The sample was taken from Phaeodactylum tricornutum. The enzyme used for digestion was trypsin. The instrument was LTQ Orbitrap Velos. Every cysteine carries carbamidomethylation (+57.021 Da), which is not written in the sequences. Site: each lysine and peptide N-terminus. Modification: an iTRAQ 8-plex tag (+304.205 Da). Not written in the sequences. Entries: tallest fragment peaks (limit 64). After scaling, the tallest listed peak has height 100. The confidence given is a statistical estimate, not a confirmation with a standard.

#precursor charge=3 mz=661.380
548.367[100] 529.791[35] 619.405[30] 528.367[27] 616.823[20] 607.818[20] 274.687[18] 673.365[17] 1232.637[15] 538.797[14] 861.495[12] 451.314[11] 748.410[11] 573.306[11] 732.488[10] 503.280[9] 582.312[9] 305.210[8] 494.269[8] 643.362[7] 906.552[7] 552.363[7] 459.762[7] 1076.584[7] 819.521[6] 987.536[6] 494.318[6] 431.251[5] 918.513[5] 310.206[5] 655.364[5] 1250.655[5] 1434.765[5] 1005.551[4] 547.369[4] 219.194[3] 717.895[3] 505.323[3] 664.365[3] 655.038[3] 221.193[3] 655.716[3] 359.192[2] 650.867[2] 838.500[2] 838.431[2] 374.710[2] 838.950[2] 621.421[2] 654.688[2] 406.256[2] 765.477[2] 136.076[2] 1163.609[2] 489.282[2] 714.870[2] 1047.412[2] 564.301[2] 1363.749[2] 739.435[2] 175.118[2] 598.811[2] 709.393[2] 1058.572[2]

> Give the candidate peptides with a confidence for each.
TVGGEIGSASSLAPK
Confidence: 99%

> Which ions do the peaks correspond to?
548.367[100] [y2] 529.791[35] [unknown] 619.405[30] [y3] 528.367[27] [unknown] 616.823[20] [unknown] 607.818[20] [unknown] 274.687[18] [y2²⁺] 673.365[17] [unknown] 1232.637[15] [b11-H2O] 538.797[14] [unknown] 861.495[12] [b6] 451.314[11] [y1] 748.410[11] [b5] 573.306[11] [unknown] 732.488[10] [y4] 503.280[9] [unknown] 582.312[9] [unknown] 305.210[8] [whole tag] 494.269[8] [unknown] 643.362[7] [unknown] 906.552[7] [y6] 552.363[7] [unknown] 459.762[7] [unknown] 1076.584[7] [b9] 819.521[6] [y5] 987.536[6] [b8-H2O] 494.318[6] [unknown] 431.251[5] [unknown] 918.513[5] [b7] 310.206[5] [y3²⁺] 655.364[5] [unknown] 1250.655[5] [b11] 1434.765[5] [b13] 1005.551[4] [b8] 547.369[4] [unknown] 219.194[3] [unknown] 717.895[3] [unknown] 505.323[3] [b2] 664.365[3] [unknown] 655.038[3] [unknown] 221.193[3] [unknown] 655.716[3] [unknown] 359.192[2] [ASSL internal] 650.867[2] [unknown] 838.500[2] [unknown] 838.431[2] [unknown] 374.710[2] [unknown] 838.950[2] [unknown] 621.421[2] [unknown] 654.688[2] [unknown] 406.256[2] [b1] 765.477[2] [unknown] 136.076[2] [unknown] 1163.609[2] [b10] 489.282[2] [unknown] 714.870[2] [unknown] 1047.412[2] [unknown] 564.301[2] [unknown] 1363.749[2] [unknown] 739.435[2] [unknown] 175.118[2] [unknown] 598.811[2] [unknown] 709.393[2] [unknown] 1058.572[2] [b9-H2O]

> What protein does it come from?
60S ribosomal protein L12 (PTTT1_LOCUS18237, A0A8J9TB18), residues 16 to 30.

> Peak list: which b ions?
b1, b2, b5, b6, b7, b8, b9, b10, b11 and b13.

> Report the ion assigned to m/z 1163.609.
Identity of m/z 1163.609: b10 - the first 10 residues (TVGGEIGSAS), charge 1+.